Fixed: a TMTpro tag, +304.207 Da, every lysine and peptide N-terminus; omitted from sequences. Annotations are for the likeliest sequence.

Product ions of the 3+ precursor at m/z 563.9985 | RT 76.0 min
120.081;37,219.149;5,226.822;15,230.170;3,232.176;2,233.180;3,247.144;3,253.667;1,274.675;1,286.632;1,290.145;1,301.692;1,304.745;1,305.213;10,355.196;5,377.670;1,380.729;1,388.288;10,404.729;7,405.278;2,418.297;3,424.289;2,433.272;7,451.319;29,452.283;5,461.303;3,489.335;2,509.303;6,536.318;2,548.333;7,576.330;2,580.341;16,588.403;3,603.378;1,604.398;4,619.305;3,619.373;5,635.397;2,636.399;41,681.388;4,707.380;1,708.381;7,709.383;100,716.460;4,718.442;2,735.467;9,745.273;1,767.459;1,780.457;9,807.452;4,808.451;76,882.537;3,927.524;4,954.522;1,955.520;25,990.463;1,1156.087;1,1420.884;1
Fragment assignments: 451.32: y1 | 636.40: y3 | 735.47: y4 | 882.54: y5 | 452.28: b1 | 509.30: b2 | 580.34: b3 | 709.38: b4 | 808.45: b5 | 955.52: b6 | 548.33: y2-NH3 | 274.68: y2-NH3²⁺ | 619.37: y3-NH3 | 718.44: y4-NH3 | 424.29: a1 | 681.39: a4 | 780.46: a5 | 927.52: a6 | 219.15: int VF-CO | 247.14: int VF | 120.08: immonium F | 305.21: intact tag
Peptide call: FGAEVFVANK
Probability correct: 99%
Other candidates: n/a
Modifications: only the fixed ones
Elemental formula: C67[13C]14H126N14[15N]4O20
Theoretical neutral mass: 1688.9747 Da
Intensity explained: 78%
From protein: Solute-binding protein family 3/N-terminal domain-containing protein (Bd0257, Q6MR42)
Protein positions: 103-112
Species: Bdellovibrio bacteriovorus

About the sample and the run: The sample was obtained from Bdellovibrio bacteriovorus HD100. Protease for the digest: trypsin. Mass spectrometer: Orbitrap Fusion Lumos.